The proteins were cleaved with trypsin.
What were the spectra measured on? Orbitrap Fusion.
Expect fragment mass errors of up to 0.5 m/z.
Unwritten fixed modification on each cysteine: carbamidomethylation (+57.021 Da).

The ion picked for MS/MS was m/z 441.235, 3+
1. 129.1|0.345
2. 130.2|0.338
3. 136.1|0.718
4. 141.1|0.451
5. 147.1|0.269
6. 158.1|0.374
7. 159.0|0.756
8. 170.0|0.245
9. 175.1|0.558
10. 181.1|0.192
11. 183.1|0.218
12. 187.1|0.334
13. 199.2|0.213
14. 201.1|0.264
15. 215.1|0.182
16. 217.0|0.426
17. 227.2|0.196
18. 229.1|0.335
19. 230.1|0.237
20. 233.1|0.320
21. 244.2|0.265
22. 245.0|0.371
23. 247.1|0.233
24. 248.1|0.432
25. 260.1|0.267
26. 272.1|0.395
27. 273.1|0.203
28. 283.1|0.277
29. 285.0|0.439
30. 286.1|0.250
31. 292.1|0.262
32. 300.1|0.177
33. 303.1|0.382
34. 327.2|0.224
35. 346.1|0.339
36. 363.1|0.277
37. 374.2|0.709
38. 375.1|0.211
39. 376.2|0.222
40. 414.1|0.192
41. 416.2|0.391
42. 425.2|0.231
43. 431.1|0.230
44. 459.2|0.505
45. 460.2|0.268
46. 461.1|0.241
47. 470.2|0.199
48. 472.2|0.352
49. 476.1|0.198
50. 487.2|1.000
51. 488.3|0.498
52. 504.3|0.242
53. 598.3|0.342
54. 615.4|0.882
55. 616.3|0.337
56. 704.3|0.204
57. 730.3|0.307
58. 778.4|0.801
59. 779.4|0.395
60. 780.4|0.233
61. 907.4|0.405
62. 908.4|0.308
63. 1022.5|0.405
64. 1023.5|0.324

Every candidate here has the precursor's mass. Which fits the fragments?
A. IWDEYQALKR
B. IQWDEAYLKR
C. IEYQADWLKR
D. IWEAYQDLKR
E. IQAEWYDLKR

The peptide is IWDEYQALKR (A). Series b and y, matched ions: 10 for A, 4 for B, 4 for C, 5 for D and 3 for E.

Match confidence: secure, 99%
Ions assigned:
y1: 175.1
y2: 303.1
y3: 416.2
y4: 487.2
y4++: 244.2
y5: 615.4
y6: 778.4
y6+++: 260.1
y7: 907.4
y8: 1022.5
b2: 300.1
y4-NH3: 470.2
a2: 272.1
immonium Y: 136.1
immonium W: 159.0
y5 M+1: 616.3
y6 M+1: 779.4
y8 M+1: 1023.5